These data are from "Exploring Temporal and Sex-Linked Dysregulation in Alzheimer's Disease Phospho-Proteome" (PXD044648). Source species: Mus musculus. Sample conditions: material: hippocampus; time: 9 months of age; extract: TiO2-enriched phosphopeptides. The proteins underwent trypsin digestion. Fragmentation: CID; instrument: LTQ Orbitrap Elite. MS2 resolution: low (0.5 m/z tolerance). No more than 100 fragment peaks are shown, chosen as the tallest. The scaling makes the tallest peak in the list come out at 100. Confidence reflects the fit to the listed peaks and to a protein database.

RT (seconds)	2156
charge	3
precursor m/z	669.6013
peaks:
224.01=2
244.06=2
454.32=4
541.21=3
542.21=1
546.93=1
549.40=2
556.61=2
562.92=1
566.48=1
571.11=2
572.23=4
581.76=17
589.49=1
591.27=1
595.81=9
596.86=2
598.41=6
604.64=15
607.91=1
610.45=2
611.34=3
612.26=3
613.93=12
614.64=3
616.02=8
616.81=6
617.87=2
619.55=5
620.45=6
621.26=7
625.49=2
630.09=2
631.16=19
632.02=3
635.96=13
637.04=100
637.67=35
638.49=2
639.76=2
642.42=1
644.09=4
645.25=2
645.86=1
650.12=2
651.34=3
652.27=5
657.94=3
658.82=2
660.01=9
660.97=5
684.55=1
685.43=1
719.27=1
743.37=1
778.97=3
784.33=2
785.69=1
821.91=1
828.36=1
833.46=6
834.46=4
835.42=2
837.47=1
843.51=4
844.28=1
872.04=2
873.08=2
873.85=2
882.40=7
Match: S[Phospho]PGEAKS[Phospho]PGEAKS[Phospho]PAEPK (0.95)
Modifications: phosphorylation on S1, phosphorylation on S7 and phosphorylation on S13
Molecular formula: C75H126N21O37P3
Calculated mass: 2005.7836 Da
Mass error: -0.8 ppm
Share of listed intensity explained: 40%
Bonds covered: 7 of 17
Order not fixed by the main ion series: A5-S7, P8-S13, P14-E16, P17-K18
Annotation: parent-H3PO4^3 637.04; y16^3 581.76; y17^3 613.93; y11^2 595.81; b16-H3PO4^2 833.46; y15^2 843.51; y5 541.21; y14^2 778.97; y6-H3PO4 610.45; y2 244.06; y5 13C 542.21